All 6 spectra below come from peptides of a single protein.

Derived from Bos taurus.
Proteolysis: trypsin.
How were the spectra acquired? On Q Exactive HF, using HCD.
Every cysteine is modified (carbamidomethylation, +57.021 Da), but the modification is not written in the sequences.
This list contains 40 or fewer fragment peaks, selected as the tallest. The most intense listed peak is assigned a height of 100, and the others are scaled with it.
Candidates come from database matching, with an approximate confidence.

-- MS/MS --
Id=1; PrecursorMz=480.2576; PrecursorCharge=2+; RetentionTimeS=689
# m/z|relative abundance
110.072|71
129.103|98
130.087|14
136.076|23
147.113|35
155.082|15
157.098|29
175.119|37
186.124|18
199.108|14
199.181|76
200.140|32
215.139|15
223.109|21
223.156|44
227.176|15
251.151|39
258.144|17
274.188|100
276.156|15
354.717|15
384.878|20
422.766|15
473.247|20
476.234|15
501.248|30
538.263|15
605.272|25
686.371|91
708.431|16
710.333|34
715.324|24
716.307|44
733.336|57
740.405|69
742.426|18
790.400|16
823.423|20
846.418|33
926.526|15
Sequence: LLQEEAEK, 0.99
Peaks accounted for: y1-H2O at 129.103; a2 at 199.181; y6 at 733.336; y6-NH3 at 716.307; y1 at 147.113; y7 at 846.418; y5 at 605.272; y6-H2O at 715.324; y2-H2O at 258.144; y4 at 476.234; b2 at 227.176; y2 at 276.156; y1-NH3 at 130.087

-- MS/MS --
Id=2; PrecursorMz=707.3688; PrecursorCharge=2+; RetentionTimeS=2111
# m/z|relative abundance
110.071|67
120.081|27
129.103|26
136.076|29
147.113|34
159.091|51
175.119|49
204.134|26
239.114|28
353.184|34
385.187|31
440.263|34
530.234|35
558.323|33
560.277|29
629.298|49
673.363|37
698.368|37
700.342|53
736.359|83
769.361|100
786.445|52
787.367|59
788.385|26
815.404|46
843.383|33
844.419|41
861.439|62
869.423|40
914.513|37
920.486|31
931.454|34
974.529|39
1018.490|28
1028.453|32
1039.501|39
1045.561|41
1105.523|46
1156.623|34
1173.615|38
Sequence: QEELQLLEQQR, 0.99
Peaks accounted for: y6 at 786.445; y1 at 175.119; y7 at 914.513; y5 at 673.363; precursor-H2O 2+ at 698.368; y9 at 1156.623; y4 at 560.277
Likely co-fragmented peptide: HTFSGVASVESSSGEAFHVGK, charge 3, m/z 707.34; its peaks: y1 at 147.113; y2 at 204.134; b2 at 239.114; y4 at 440.263; b5 at 530.234; b7 at 700.342; b8 at 787.367; y10 at 1018.490; y11 at 1105.523

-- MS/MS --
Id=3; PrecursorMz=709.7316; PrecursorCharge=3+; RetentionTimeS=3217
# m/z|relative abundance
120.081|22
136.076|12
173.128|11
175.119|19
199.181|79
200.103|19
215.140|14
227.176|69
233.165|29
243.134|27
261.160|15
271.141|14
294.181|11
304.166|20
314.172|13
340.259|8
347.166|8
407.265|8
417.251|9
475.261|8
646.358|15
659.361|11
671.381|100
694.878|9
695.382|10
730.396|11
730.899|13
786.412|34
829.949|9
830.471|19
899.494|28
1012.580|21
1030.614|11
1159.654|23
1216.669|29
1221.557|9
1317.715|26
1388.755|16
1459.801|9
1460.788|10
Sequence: LLLEAQAATGFLLDPVKGDR, 0.99
Peaks accounted for: y6 at 671.381; a2 at 199.181; b2 at 227.176; y7 at 786.412; internal FL-CO at 233.165; y11 at 1216.669; y8 at 899.494; internal LE at 243.134; y12 at 1317.715; y10 at 1159.654; imm(F) at 120.081; y9 at 1012.580; internal AQ at 200.103; y1 at 175.119; y13 at 1388.755; internal FL at 261.160; internal LE-CO at 215.140; internal AQA at 271.141; internal LEA at 314.172; y14 2+ 13C at 730.899; y14 2+ at 730.396; y12 2+ at 659.361; y13 2+ 13C at 695.382; y13 2+ at 694.878; y14 at 1459.801; y16 2+ at 829.949; y3 at 347.166; y4 at 475.261; b3 at 340.259

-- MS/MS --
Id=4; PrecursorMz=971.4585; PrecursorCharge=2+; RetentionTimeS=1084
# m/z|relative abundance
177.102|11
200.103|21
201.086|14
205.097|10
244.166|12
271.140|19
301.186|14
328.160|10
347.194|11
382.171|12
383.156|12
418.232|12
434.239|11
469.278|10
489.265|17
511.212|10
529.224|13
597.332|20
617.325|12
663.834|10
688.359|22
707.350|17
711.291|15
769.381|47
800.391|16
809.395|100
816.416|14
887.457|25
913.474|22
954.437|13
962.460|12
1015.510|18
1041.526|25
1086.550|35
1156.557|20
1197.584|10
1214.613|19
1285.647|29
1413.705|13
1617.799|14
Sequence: QAAEEQAQAQAQAQAAAEK, 0.90
Peaks accounted for: y11 at 1086.550; y13 at 1285.647; y9 at 887.457; y7 at 688.359; b2 at 200.103; y12 at 1214.613; b3 at 271.140; y10 at 1015.510; y5 at 489.265; y14 2+ at 707.350; b7-NH3 at 711.291; y8 at 816.416; internal AE at 201.086; b5 at 529.224; y14 at 1413.705; b4-H2O at 382.171; y4 at 418.232; b4-NH3 at 383.156; precursor-H2O 2+ at 962.460; y6 at 617.325; y3 at 347.194; y12-NH3 at 1197.584; b5-H2O at 511.212; internal QAQ at 328.160

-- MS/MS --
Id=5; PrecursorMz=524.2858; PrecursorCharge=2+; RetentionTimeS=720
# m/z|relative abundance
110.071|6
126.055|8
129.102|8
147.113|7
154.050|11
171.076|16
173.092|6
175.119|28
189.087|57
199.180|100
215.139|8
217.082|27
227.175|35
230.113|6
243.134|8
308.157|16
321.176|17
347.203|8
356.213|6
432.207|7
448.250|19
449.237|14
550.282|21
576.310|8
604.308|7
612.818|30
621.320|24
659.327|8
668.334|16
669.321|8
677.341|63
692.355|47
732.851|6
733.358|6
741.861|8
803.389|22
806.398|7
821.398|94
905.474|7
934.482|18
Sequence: LLEAATQSSK, 0.99
Peaks accounted for: a2 at 199.180; y8 at 821.398; y7 at 692.355; b2 at 227.175; y6 at 621.320; y8-H2O at 803.389; y5 at 550.282; y9 at 934.482; y3 at 321.176; y4 at 449.237; internal LE at 243.134; y1-H2O at 129.102; internal LE-CO at 215.139; y4-NH3 at 432.207; y1 at 147.113; internal TQ at 230.113; internal AT at 173.092

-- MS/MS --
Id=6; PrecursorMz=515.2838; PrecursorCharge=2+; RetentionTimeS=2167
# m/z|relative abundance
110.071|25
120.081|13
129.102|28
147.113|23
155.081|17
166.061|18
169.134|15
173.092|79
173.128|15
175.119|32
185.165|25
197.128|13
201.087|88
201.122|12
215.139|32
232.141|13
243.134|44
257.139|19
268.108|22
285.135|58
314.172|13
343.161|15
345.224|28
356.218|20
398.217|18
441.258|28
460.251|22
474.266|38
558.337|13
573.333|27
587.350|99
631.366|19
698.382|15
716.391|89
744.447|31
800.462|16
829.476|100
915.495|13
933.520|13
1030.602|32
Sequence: AELELELGR, 0.99
Peaks accounted for: y7 at 829.476; y5 at 587.350; y6 at 716.391; b2 at 201.087; a2 at 173.092; internal EL at 243.134; y4 at 474.266; y1 at 175.119; internal EL-CO at 215.139; y3 at 345.224; internal LEL at 356.218; y6-H2O at 698.382; b3 at 314.172; y2 at 232.141

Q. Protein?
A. Plectin (PLEC, A0A3Q1MRS3).